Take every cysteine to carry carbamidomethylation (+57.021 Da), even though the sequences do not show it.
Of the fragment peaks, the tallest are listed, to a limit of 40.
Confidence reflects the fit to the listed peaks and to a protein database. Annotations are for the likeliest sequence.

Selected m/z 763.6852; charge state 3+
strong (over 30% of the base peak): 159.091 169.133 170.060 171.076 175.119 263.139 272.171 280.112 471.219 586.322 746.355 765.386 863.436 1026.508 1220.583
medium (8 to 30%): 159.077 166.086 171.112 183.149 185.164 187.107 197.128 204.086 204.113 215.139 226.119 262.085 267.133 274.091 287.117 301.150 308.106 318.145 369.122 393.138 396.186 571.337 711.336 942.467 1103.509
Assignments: 159.077 [b2], 159.091 [imm W], 175.119 [y1], 272.171 [y2], 393.138 [YND internal], 571.337 [y4], 863.436 [y6], 1026.508 [y7], 1220.583 [y9]
Peptide matches:
* SAYNDVQYQGHYYEWLPR	90%
Formula: C106H141N27O31; Calculated monoisotopic mass: 2288.0287 Da; Precursor mass error: +2.2 ppm; Share of listed intensity explained: 31%; Cleavages seen: 7 of 17; Protein match: ADAMTS-like protein 3 (ADAMTSL3, P82987); Organism: Homo sapiens; Precursor neutral mass: 2288.034 Da; Cleavage: one end was not made by the enzyme; Residues whose order the peaks leave open: S1-A2, Y3-Q9, G10-H11, Y13-E14, W15-L16

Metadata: Sampled organism(s): Homo sapiens. The digesting enzyme was trypsin. Mass spectrometer Q Exactive, fragmentation HCD.